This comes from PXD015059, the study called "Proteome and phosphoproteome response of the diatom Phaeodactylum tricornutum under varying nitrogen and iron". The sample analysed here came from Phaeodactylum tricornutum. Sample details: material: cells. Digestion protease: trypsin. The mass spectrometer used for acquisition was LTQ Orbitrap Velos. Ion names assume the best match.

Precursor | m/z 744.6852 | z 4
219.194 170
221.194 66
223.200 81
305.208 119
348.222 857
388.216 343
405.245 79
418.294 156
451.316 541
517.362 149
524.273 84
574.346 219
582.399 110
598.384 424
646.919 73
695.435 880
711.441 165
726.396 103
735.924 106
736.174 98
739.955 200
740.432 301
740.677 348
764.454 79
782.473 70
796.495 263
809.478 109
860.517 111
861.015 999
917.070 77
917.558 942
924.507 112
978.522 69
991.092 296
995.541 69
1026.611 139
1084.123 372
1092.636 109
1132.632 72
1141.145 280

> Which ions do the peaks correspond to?
348.222 y3++
405.245 y4++
418.294 b1
451.316 y1
517.362 b2
582.399 b5++
598.384 y2
646.919 b6++
695.435 y3
711.441 b7++
739.955 b8++
740.432 precursor-NH3++++
740.677 precursor-NH3++++ 13C
796.495 b9++
809.478 y4
861.015 b10++
917.558 b11++
924.507 y5
978.522 y6-NH3
991.092 b12++
995.541 y6
1026.611 b13++
1084.123 b14++
1132.632 b15-NH3++
1141.145 b15++

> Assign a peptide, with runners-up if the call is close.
{"[iTRAQ8plex]-LVITK[iTRAQ8plex]EEGLELFADNPFK[iTRAQ8plex]": 0.99}

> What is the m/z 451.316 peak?
The ion at m/z 451.316 is y1, corresponding to the last residue (K), charge 1+.

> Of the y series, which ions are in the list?
y1, y2, y3, y4, y5 and y6.

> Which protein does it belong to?
Probable threonine--tRNA ligase, cytoplasmic (PHATR_18524, B5Y4R6), residues 264 to 281.